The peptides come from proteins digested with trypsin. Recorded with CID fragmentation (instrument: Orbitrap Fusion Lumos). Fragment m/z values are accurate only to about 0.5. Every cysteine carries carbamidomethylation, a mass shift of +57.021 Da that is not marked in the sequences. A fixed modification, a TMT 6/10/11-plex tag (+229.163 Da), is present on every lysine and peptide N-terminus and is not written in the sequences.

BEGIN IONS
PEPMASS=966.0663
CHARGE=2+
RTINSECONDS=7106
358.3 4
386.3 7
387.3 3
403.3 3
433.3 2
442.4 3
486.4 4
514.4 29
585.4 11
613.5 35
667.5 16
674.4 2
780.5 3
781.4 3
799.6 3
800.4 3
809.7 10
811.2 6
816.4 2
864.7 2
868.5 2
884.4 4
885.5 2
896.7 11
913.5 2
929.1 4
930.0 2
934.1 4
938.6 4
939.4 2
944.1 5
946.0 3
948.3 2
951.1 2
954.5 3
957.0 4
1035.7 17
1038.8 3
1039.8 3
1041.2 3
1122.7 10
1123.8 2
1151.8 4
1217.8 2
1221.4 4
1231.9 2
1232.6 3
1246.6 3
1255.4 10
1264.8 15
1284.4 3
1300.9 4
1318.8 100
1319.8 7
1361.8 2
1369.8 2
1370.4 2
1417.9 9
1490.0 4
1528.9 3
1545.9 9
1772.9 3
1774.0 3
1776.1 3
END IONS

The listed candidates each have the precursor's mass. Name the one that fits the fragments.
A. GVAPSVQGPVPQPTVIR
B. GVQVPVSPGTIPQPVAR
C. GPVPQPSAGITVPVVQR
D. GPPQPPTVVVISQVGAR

Best fit: B
Matches among the b and y ions: 5 for A, 19 for B, 1 for C and 2 for D.

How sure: near certain
Labelled peaks: [(386.3, "b2"), (387.3, "b2 M+1"), (442.4, "y4"), (486.4, "a3"), (514.4, "b3"), (585.4, "a4"), (613.5, "b4"), (667.5, "y6"), (780.5, "y7"), (809.7, "b6"), (864.7, "y8-NH3"), (896.7, "b7"), (938.6, "y9"), (1035.7, "y10"), (1122.7, "y11"), (1151.8, "b10"), (1264.8, "b11"), (1300.9, "y13-H2O"), (1318.8, "y13"), (1319.8, "y13 M+1"), (1361.8, "b12"), (1417.9, "y14"), (1490.0, "b13"), (1528.9, "y15-NH3"), (1545.9, "y15")]